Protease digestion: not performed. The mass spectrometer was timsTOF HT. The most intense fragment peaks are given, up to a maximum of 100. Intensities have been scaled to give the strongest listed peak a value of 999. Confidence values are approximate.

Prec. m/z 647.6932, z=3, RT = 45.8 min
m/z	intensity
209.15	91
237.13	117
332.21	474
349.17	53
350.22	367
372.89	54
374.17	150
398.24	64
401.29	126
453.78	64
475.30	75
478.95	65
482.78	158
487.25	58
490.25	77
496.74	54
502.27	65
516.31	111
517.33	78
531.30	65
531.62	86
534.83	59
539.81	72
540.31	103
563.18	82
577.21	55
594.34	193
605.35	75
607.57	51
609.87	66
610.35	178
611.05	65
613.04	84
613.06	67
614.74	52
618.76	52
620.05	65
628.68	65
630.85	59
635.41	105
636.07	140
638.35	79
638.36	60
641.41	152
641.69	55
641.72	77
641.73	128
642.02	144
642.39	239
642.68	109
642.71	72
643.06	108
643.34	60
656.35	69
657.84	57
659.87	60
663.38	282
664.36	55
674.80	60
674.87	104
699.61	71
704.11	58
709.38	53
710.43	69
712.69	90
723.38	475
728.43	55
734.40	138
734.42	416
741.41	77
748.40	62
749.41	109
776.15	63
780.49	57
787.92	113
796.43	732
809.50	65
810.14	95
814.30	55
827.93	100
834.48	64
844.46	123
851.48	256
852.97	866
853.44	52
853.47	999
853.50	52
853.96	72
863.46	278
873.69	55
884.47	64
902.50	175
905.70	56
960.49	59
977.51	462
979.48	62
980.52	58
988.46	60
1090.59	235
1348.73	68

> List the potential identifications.
1) HVLPFEKINEAFDLLR (prob. 99%)

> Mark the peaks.
401.29	y3
516.31	y4
663.38	y5
734.42	y6
863.46	y7
977.51	y8
1090.59	y9
796.43	y13^2
852.97	y14^2
902.50	y15^2
237.13	b2
350.22	b3
594.34	b5
723.38	b6
851.48	b7
482.78	b8^2
539.81	b9^2
960.49	y8-NH3
787.92	y13-NH3^2
844.46	y14-NH3^2
332.21	b3-H2O
531.30	b9-NH3^2
630.85	b11-H2O^2
641.69	p-H2O^3
642.02	p-NH3^3
374.17	internal PFE
502.27	internal PFEK
853.47	y14^2 13C

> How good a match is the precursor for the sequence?
Theory gives m/z 647.6913; the error is then +3.0 ppm.

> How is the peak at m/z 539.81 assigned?
Peak at m/z 539.81, assigned b9^2: the first 9 residues (HVLPFEKIN), charge 2+.

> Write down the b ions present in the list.
b2, b3, b5, b6, b7, b8 and b9.